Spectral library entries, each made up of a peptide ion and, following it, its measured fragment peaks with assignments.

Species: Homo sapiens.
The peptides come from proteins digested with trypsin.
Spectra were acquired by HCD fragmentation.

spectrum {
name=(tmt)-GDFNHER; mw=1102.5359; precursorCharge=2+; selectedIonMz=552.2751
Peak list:
> 110.071[914] immonium H
> 112.087[99] immonium R-NH3
> 113.071[70]
> 115.087[92]
> 116.071[83]
> 120.081[50] immonium F
> 158.092[141] y1-NH3
> 175.119[999] y1
> 175.156[60]
> 188.159[68]
> 230.170[638] intact tag
> 245.181[66]
> 246.165[107]
> 246.185[70]
> 252.109[51] int(NH)
> 267.110[76] int(HE)
> 276.167[199]
> 304.162[93] y2
> 316.218[51]
> 330.233[115]
> 344.213[124]
> 358.229[88]
> 376.276[95]
> 378.187[112]
> 386.700[102]
> 392.185[95] b5-NH3++
> 400.698[135] b5++
> 402.219[404] b2
> 424.193[104] y3-NH3
> 441.221[77] y3
> 465.220[74] b6++
> 486.287[147]
> 521.294[69] a3
> 530.304[62]
> 538.237[80] y4-NH3
> 543.762[90] parent-NH3++
> 548.325[89]
> 549.287[140] b3
> 556.294[50]
> 566.315[63]
> 599.372[104]
> 601.352[54]
> 635.336[196] a4
> 644.265[50]
> 663.330[822] b4
> 685.309[64] y5-NH3
> 702.332[449] y5
> 727.431[103]
> 746.421[67]
> 760.402[120]
> 772.395[166] a5
> 800.390[109] b5
> 828.453[91]
> 874.364[61]
> 874.479[80]
> 929.408[109]
> 930.384[78]
> 945.514[131]
> 946.421[366]
> 946.510[292]
> 947.401[318]
> 948.425[116]
> 948.533[162]
> 949.523[128]
}
Match probability: 99%

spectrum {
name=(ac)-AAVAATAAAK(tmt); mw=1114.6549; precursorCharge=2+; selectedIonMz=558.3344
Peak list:
> 110.071[42]
> 112.087[24]
> 115.087[31] int(AA-CO)
> 120.081[29]
> 122.071[29]
> 136.076[87]
> 141.066[52]
> 143.081[30] int(AA)
> 143.118[68] int(AV-CO)
> 144.077[30]
> 150.066[29]
> 155.081[34] int(AT-H2O)
> 157.097[32] a2
> 158.092[48]
> 167.093[412]
> 169.061[69]
> 171.113[75] int(AV)
> 172.071[63]
> 173.092[59] int(AT)
> 175.119[160]
> 185.092[433] b2
> 186.087[139]
> 188.159[24]
> 209.092[25]
> 212.103[25]
> 226.118[90] int(AAT-H2O)
> 230.170[382] intact tag
> 242.150[50] int(AVA)
> 244.093[38]
> 244.129[45] int(AAT)
> 247.108[27]
> 248.180[36]
> 249.134[33]
> 256.165[282] a3
> 266.161[322]
> 284.160[999] b3
> 290.146[195]
> 294.156[155]
> 297.155[36]
> 298.103[40]
> 311.118[37]
> 315.130[29]
> 325.187[30]
> 355.197[548] b4
> 376.275[567] y1
> 400.275[37]
> 426.234[76] b5
> 443.235[32]
> 447.313[476] y2
> 499.343[54]
> 509.271[113] b6-H2O
> 518.350[587] y3
> 523.344[174]
> 580.308[46] b7-H2O
> 589.387[342] y4
> 612.429[35]
> 638.371[128]
> 663.270[26]
> 690.434[334] y5
> 743.461[69] y6-H2O
> 761.471[197] y6
> 801.433[56]
> 814.498[70] y7-H2O
> 832.509[166] y7
}
Match probability: 99%